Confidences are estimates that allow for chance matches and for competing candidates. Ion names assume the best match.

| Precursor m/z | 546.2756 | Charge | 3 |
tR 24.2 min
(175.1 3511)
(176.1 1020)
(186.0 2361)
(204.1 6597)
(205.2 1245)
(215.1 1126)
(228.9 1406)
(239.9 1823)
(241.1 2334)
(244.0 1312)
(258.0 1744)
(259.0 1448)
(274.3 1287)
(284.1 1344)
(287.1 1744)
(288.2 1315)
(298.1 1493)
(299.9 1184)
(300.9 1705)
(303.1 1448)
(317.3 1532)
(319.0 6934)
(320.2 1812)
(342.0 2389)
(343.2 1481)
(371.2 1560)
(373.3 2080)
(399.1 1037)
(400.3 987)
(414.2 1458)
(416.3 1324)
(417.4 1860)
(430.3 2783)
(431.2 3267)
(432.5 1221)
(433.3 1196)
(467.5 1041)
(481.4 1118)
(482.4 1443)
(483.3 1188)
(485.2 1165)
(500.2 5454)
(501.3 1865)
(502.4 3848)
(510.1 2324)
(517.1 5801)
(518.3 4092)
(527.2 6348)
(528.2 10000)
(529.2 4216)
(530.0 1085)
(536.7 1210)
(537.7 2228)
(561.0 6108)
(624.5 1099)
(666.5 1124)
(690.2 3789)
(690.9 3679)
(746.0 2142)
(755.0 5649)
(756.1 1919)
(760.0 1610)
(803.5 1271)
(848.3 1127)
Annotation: 175.1 y1+ +R; 274.3 y2+ +V; 373.3 y3+ +V; 502.4 y4+ +E; 561.0 y10++; 690.2 y13++ +GSD; 755.0 y14++ +E; 517.1 b5+; 298.1 b3-NH3+; 500.2 b5-NH3+; 287.1 a3+ or y5++; 501.3 b5-NH3+ iso1
Hits:
  KEGSDGRGYNAEVVR, almost certain
Error: +5.2 ppm
Backbone bonds with an ion: 7 of 14
Source protein: Uncharacterized protein YdcH (ydcH, P0ACW6)
Organism: Escherichia coli
Stretches of unproven order: G3-D5, G6-A11

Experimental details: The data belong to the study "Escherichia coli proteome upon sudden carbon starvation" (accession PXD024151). The sample under study is from Escherichia coli. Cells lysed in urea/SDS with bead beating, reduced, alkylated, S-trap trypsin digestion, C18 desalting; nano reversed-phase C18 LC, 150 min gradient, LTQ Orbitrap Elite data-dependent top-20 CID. Sample details: material: cells. Digested with trypsin. How were the spectra acquired? On LTQ Orbitrap Elite, using CID. Fragment m/z values are accurate only to about 0.5.